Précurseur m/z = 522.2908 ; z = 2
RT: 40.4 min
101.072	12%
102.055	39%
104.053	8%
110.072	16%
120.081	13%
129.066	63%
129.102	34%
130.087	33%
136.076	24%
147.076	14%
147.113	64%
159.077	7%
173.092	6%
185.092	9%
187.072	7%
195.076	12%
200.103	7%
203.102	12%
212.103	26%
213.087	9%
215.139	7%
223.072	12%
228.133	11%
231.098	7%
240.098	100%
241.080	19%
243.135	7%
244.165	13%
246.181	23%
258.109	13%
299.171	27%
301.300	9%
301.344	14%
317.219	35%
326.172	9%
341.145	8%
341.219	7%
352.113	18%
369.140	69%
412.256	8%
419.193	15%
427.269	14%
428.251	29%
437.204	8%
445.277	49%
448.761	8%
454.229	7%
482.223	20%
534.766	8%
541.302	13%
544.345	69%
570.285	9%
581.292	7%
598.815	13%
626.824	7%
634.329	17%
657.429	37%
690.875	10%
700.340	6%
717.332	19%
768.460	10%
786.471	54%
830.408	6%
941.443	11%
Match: EQELVQAVK (99%)
Chemical formula: C45H78N12O16 | Share of listed intensity explained: 64% | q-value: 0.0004 | From protein: Caskin-1 (Caskin1, Q6P9K8) | Position in protein: 4-12 | Protein's organism: Mus musculus | Observed mass: 1042.567 Da | Stretches of unproven order: E1-Q2
Identified fragments:
imm(Q): 101.072
a1: 102.055
y1-18: 129.102
y1-17: 130.087
y1: 147.113
int. QA: 200.103
int. EL-28: 215.139
int. VQ: 228.133
b2-18: 240.098
b2-17: 241.080
int. EL: 243.135
y2: 246.181
b2: 258.109
int. VQA: 299.171
y3: 317.219
int. LVQ: 341.219
b3-18: 369.140
int. LVQA: 412.256
y4-18: 427.269
y4-17: 428.251
y4: 445.277
y8-18^2: 448.761
b4-18: 482.223
y5: 544.345
b5-18: 581.292
y6: 657.429
y7-18: 768.460
y7: 786.471

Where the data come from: Sample organism: Mus musculus. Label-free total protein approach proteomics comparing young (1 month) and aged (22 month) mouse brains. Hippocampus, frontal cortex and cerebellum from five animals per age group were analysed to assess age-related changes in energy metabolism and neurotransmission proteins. Recorded for this sample: strain: C57BL/10J; extract: SDS lysate, MED FASP LysC and trypsin digest. Proteins were proteolysed with trypsin. The peptide ions were fragmented by HCD; the mass spectrometer was Q Exactive HF.